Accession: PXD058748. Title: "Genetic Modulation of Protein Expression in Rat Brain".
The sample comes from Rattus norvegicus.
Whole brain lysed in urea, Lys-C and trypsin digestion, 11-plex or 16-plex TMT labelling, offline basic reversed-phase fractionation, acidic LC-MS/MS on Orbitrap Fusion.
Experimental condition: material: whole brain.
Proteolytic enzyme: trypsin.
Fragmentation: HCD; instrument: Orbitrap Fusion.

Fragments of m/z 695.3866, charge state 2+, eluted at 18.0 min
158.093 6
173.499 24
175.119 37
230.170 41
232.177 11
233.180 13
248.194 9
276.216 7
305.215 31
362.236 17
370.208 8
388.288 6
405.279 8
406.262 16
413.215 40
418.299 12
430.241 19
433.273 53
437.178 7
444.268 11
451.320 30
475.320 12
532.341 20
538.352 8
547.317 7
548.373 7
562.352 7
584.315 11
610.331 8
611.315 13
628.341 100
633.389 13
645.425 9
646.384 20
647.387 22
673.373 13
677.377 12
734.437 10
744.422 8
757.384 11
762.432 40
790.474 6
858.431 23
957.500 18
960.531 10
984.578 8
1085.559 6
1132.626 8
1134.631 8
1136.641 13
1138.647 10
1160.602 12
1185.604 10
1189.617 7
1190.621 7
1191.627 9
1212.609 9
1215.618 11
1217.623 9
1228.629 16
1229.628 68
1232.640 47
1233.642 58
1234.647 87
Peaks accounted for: 175.119 -> y1 +R; 430.241 -> y4 +PSA; 628.341 -> y6 +PT; 757.384 -> y7 +E; 858.431 -> y8 +T; 957.500 -> y9 +V; 433.273 -> b1 +[TMTpro]-Q; 532.341 -> b2 +V; 633.389 -> b3 +T; 762.432 -> b4 +E; 960.531 -> b6 +PT; 158.093 -> y1-17; 413.215 -> y4-17; 610.331 -> y6-18; 611.315 -> y6-17; 744.422 -> b4-18; 405.279 -> a1; 734.437 -> a4; 305.215 -> intact tag
What it could be:
- [TMTpro]-QVTEPTPSAR (prob. 99%)
Molecular formula: C53[13C]7H101N15[15N]2O20; Calculated mass: 1388.7584 Da; Intensity explained: 38%; Cleavages seen: 6 of 9; Source protein: Synaptotagmin-9 (Syt9, Q925C0); Observed mass: 1388.759 Da